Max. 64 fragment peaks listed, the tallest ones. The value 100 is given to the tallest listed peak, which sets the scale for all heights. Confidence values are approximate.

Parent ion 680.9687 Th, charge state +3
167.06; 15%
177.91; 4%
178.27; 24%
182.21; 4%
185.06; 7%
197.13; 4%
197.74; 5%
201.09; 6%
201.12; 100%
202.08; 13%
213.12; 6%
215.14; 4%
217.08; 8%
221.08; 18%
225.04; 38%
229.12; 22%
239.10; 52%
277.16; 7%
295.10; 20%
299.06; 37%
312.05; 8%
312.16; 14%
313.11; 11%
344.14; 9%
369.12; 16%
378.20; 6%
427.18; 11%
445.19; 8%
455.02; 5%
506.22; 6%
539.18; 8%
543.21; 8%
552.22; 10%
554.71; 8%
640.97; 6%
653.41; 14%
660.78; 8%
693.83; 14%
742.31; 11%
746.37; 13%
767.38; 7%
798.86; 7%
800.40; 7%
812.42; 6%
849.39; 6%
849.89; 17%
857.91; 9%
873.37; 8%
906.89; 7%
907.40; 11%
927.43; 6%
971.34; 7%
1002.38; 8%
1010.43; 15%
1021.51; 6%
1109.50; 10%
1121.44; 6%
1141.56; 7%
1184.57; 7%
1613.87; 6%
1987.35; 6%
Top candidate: DLDTLYLVHNNADEKS[Phospho]N (99%)
Precursor mass error: +0.3 ppm
Backbone bonds with an ion: 7 of 16
Precursor neutral mass: 2039.884 Da
Identified fragments: 201.12: a2, 202.08: y2-H3PO4, 229.12: b2, 344.14: b3, 378.20: internal TLY, 427.18: b4-H2O, 445.19: b4, 539.18: y4-H2O, 554.71: y9^2, 660.78: y11^2, 742.31: y12^2, 798.86: y13^2, 800.40: y14-H3PO4^2, 849.39: y14^2, 857.91: y15-H3PO4^2, 873.37: y8-H3PO4, 906.89: y15^2, 907.40: y15^2 13C, 971.34: y8, 1010.43: y9-H3PO4, 1109.50: y10-H3PO4

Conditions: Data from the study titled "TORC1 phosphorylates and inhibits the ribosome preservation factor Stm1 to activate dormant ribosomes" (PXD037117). Species listed for the study: Saccharomyces cerevisiae and Homo sapiens. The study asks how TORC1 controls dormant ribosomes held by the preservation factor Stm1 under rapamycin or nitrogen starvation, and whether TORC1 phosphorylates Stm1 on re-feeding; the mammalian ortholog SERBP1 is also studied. The mass spectrometer was Orbitrap Fusion Lumos.